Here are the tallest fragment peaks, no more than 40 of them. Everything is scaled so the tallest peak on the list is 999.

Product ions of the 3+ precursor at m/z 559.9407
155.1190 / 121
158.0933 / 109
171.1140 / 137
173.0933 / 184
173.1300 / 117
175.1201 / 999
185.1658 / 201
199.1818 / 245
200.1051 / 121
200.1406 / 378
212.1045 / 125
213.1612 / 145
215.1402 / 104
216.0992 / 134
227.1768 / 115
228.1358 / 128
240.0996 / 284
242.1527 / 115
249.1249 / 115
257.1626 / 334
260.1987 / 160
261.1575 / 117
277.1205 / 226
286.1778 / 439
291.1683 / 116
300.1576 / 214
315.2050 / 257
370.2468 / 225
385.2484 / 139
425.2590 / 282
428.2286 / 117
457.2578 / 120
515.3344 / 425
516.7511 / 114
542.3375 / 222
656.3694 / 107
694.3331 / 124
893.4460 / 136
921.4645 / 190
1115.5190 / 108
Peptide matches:
#1 (-17.03)-QQFELQNIEHHSGK (confidence 0.90)
Modified residues: cyclisation to pyroglutamate on the N-terminus
Elemental formula: C73H108N22O24
Precursor error: +5.7 ppm
Bond coverage: 5 of 13
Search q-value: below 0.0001
Source protein: Uncharacterized protein (A0A8R2R7P3)
Species: Bombyx mori
Measured neutral mass: 1676.800 Da
Residues whose order the peaks leave open: Q1-Q2, F3-Q6, N7-I8, E9-H10, S12-K14
Assignments:
212.1045: a2+
240.0996: b2+
291.1683: y3+
428.2286: y4+
516.7511: y9-NH3++
694.3331: y6+
921.4645: y8+

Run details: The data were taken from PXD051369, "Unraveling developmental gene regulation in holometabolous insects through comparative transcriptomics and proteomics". The sample was taken from Bombyx mori. The sample: material: whole animal; time: egg, freshly laid (white); stage: egg. The enzyme used for digestion was trypsin. Acquired on Orbitrap Exploris 480 with HCD.